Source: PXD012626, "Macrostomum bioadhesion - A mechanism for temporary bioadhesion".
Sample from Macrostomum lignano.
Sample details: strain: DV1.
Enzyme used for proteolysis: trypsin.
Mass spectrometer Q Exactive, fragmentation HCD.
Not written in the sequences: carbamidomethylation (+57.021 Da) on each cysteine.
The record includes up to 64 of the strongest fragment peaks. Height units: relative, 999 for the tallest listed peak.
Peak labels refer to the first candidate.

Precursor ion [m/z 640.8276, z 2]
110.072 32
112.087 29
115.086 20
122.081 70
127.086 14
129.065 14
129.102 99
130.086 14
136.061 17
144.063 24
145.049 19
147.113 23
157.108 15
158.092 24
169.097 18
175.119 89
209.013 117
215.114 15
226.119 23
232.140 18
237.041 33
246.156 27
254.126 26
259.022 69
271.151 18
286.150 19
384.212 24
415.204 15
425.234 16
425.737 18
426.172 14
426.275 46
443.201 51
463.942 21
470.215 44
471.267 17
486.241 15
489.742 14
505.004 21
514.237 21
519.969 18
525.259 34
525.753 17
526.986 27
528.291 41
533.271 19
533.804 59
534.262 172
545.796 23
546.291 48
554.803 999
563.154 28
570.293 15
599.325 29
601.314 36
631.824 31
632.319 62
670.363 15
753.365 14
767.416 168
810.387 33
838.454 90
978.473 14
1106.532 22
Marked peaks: immonium R-NH3 = 112.087; AG internal = 129.065; y1-H2O = 157.108; y1-NH3 = 158.092; AP internal = 169.097; y1 = 175.119; y2-NH3 = 215.114; AGP internal = 226.119; y2 = 232.140; NR internal = 271.151; y3-NH3 = 286.150; y9^2+ = 384.212; a4 = 415.204; b4-NH3 = 426.172; b4 = 443.201; y5 = 471.267; a5 = 486.241; b11^2+ = 489.742; b5 = 514.237; b12^2+ = 525.259; y6 = 528.291; y12-NH3^2+ = 546.291; y12^2+ = 554.803; y7 = 599.325; prec-H2O^2+ = 631.824; prec-NH3^2+ = 632.319; y8 = 670.363; b8 = 753.365; y9 = 767.416; b9 = 810.387; y10 = 838.454; b11 = 978.473; b13 = 1106.532
Top hit: GDNRAPAAGPAAGR, almost certain
Share of listed intensity explained: 63%
Cleavages seen: 10 of 13
Observed mass: 1279.641 Da
Stretches of unproven order: G1-D2, N3-R4, P10-A11